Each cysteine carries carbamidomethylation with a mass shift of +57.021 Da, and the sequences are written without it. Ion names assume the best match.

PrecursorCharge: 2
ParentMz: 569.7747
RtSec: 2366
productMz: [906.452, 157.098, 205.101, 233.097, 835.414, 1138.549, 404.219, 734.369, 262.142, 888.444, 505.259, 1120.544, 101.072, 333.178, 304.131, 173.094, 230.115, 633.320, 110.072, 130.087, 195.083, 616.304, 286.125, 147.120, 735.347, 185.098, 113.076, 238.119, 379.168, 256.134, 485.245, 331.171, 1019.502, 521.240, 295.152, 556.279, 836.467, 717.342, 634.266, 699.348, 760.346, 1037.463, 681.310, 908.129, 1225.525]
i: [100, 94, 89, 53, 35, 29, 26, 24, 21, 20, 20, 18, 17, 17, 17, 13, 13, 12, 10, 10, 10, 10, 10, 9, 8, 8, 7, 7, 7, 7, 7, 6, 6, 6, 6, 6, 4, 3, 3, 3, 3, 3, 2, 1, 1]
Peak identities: 262.142 = y2+, 333.178 = y3+, 404.219 = y4+, 505.259 = y5+, 633.320 = y6+, 734.369 = y7+, 835.414 = y8+, 906.452 = y9+, 233.097 = b2+, 304.131 = b3+, 735.347 = b7+, 130.087 = y1-NH3+, 616.304 = y6-NH3+, 717.342 = y7-NH3+, 888.444 = y9-H2O+, 1019.502 = y10-H2O+, 286.125 = b3-H2O+, 205.101 = a2+, 1138.549 = precursor+, 230.115 = int TQ, 101.072 = imm(Q)
Peptide call: TMATTQTAADK
Est. probability: 99%
Other candidates: none
Modified residues: none
Calculated monoisotopic mass: 1137.5336 Da
Intensity explained: 69%
Cleavages seen: 8 of 10
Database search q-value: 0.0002
Observed mass: 1137.535 Da

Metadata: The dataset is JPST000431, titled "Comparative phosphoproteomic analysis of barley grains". The sample: organism: Hordeum vulgare; material: seed embryo; extract: phosphopeptide enrichment (HAMMOC). enzyme=trypsin. Instrument: TripleTOF 5600.